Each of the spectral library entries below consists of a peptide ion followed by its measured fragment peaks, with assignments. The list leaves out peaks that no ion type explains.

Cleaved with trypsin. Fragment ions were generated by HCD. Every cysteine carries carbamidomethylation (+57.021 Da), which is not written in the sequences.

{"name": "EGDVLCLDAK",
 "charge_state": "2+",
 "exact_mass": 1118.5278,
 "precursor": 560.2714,
 "productMz": [147.112,159.077,169.061,187.071,187.107,200.139,201.123,215.103,218.150,229.118,246.127,272.124,274.122,284.087,302.098,315.167,333.176,383.156,389.149,446.260,460.185,496.242,502.235,589.265,606.291,719.375,818.447,933.468,934.470,935.482,990.490,991.500],
 "rel_int": [0.142,0.029,0.155,0.025,0.166,0.015,0.018,0.014,0.424,0.069,0.118,0.020,0.209,0.353,0.174,0.040,0.262,0.250,0.248,0.257,0.115,0.035,0.097,0.033,0.833,1.000,0.102,0.068,0.068,0.080,0.028,0.035],
 "assignment": ["y(1)","a(2)","b(2)-H2O","b(2)","int DV-CO","y(2)-H2O","y(2)-NH3","int DV","y(2)","int LD","int LC-CO","int GDV","int LC","b(3)-H2O","b(3)","y(3)-H2O","y(3)","b(4)-H2O","int CLD","y(4)","int CLDA","b(5)-H2O","int LCLD","y(5)-NH3","y(5)","y(6)","y(7)","y(8)","y(8) iso1","y(8) iso2","y(9)","y(9) iso1"]}
Confidence: 99%

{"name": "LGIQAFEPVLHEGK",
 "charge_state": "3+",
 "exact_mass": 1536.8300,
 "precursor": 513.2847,
 "productMz": [143.118,147.112,169.134,171.112,172.108,191.118,197.128,200.103,204.134,219.112,239.112,242.148,249.124,251.150,267.108,277.118,284.195,299.171,315.167,330.145,333.176,348.158,350.216,370.210,380.193,390.225,445.742,447.272,452.222,470.236,483.296,565.304,576.313,583.320,618.824,619.318,633.336,682.388,761.427,779.440,890.475,908.479,1055.545,1056.546],
 "rel_int": [0.181,0.108,0.155,0.199,0.085,0.231,0.044,0.087,0.089,0.200,0.024,0.081,0.122,0.051,0.176,0.132,0.035,0.158,0.120,0.090,0.165,0.030,0.032,0.135,0.114,0.247,0.190,0.099,0.030,0.506,0.094,0.029,0.204,0.376,0.153,0.156,0.085,0.159,0.053,1.000,0.121,0.163,0.150,0.153],
 "assignment": ["a(2)","y(1)","int PV-CO","b(2)","int QA-CO","int AF-CO","int PV","int QA","y(2)","int AF","int HE-CO","int IQ","int FE-CO","int LH","int HE","int FE","b(3)","int GIQ","y(3)-H2O","int AFE-H2O","y(3)","int AFE","int VLH","int GIQA","int LHE","y(7)++","y(8)-H2O++","int PVLH","y(4)-H2O","y(4)","b(5)","y(5)-H2O","int PVLHE","y(5)","y(11)-H2O++","y(11)-NH3++","int PVLHEG","y(6)","y(7)-H2O","y(7)","y(8)-H2O","y(8)","y(9)","y(9) iso1"]}
Confidence: 99%

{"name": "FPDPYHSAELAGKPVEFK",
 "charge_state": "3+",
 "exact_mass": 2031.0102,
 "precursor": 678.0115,
 "productMz": [147.113,217.133,245.127,294.181,326.171,342.146,360.154,379.170,398.185,401.203,405.213,423.225,438.251,449.193,494.794,522.727,558.294,558.624,619.345,788.419,804.463,836.937,837.440,875.501,894.453,897.383,988.585,1044.445,1228.563,1275.695],
 "rel_int": [0.471,0.116,0.068,0.587,0.291,0.067,0.351,0.085,0.116,0.051,0.093,0.083,0.100,0.247,0.060,0.280,0.252,0.339,1.000,0.074,0.523,0.389,0.633,0.436,0.257,0.073,0.112,0.241,0.072,0.249],
 "assignment": ["y(1)","a(2)","b(2)","y(2)","int PVE","b(3)-H2O","b(3)","b(6)++","int PYH","int SAEL","y(3)-H2O","y(3)","y(8)++","b(8)-H2O++","y(9)++","b(9)++","y(15)+++","y(15)+++ iso1","y(5)","y(14)++","y(7)","y(15)++","y(15)++ iso1","y(8)","y(16)++","b(8)-H2O","y(9)","b(9)","b(11)","y(12)"]}
Confidence: 99%